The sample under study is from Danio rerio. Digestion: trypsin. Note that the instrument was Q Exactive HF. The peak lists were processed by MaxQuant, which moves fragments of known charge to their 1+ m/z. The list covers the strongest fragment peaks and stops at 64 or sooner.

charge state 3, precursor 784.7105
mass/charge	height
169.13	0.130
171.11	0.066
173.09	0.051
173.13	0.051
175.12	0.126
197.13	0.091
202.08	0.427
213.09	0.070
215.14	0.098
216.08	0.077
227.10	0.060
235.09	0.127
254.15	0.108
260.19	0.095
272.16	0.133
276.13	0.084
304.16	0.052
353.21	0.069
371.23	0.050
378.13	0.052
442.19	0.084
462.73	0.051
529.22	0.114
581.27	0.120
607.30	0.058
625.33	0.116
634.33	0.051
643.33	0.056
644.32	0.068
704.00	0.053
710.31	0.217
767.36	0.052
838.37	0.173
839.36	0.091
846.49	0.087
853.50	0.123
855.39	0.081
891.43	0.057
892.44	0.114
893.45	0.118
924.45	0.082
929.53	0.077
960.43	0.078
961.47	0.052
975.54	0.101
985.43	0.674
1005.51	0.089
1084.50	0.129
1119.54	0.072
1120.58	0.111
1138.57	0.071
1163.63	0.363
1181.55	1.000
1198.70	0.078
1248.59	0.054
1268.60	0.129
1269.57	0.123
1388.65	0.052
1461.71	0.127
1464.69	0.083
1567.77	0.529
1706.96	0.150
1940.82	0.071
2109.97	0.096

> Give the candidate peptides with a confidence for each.
VATVGSQPDTQSPVFQENYER, 99%

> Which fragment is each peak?
1181.55 is y9, 985.43 is y7, 710.31 is y5, 838.37 is y6, 272.16 is b3, 1084.50 is y8, 1268.60 is b13, 175.12 is y1, 581.27 is y4, 625.33 is b7-H2O, 529.22 is internal-PDTQS, 254.15 is b3-H2O, 442.19 is internal-QPDT, 855.39 is y14^2+, 353.21 is b4-H2O, 171.11 is b2, 643.33 is b7, 304.16 is y2, 371.23 is b4

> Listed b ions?
b2, b3, b4, b7 and b13.

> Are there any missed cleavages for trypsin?
There are none.

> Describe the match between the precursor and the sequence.
Error in ppm: +2.8 (calculated m/z 784.7083).